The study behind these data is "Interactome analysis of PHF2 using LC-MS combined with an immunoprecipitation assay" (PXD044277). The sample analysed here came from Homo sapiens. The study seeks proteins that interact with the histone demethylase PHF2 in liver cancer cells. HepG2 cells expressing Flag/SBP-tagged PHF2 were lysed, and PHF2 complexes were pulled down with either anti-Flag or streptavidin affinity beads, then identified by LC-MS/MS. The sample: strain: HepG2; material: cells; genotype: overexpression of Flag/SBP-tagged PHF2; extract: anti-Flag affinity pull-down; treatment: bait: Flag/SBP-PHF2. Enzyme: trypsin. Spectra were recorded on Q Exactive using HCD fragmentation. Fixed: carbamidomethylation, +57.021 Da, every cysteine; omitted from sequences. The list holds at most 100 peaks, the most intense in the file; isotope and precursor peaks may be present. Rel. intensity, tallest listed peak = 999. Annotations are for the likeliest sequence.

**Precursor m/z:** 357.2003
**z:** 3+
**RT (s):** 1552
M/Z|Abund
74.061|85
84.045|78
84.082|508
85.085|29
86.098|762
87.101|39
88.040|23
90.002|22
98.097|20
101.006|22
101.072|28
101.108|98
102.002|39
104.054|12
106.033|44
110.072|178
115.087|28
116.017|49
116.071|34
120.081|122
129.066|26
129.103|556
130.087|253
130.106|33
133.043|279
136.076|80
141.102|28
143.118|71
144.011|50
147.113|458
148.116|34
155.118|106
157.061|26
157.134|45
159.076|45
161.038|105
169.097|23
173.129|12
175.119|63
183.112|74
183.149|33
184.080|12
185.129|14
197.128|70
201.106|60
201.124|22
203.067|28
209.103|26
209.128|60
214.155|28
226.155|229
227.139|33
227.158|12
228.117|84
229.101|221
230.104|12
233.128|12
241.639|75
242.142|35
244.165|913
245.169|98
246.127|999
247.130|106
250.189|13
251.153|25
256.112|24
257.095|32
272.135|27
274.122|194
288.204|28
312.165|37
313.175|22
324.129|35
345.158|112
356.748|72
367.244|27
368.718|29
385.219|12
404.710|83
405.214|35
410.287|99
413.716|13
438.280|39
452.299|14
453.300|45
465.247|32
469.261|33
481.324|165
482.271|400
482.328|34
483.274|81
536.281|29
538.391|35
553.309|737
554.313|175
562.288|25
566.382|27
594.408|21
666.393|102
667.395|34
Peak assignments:
m/z 147.113: y1
m/z 74.061: y1²⁺
m/z 244.165: y2
m/z 274.122: b2
m/z 345.158: b3
m/z 413.716: b7²⁺
m/z 129.103: y1-H2O
m/z 130.087: y1-NH3
m/z 226.155: y2-H2O
m/z 227.139: y2-NH3
m/z 256.112: b2-H2O
m/z 404.710: b7-H2O²⁺
m/z 133.043: a1
m/z 246.127: a2
m/z 141.102: internal AP-CO
m/z 157.134: internal LA-CO
m/z 169.097: internal AP
m/z 185.129: internal LA
m/z 272.135: internal RD
m/z 367.244: internal PIR
m/z 385.219: internal IRD
m/z 438.280: internal APIR
m/z 482.271: internal PIRD
m/z 84.082: imm(K-NH3)
m/z 86.098: imm(L/I)
m/z 88.040: imm(D)
m/z 101.108: imm(K)
m/z 85.085: imm(K-NH3) isotope
m/z 87.101: imm(L/I) isotope
m/z 130.106: y1-H2O isotope
m/z 148.116: y1 isotope
m/z 227.158: y2-H2O isotope
m/z 245.169: y2 isotope
m/z 247.130: a2 isotope
m/z 405.214: b7-H2O²⁺ isotope
m/z 483.274: internal PIRD isotope
Top hit: CLAPIRDPK, 80% / other, 20%
Neutral mass: 1068.579 Da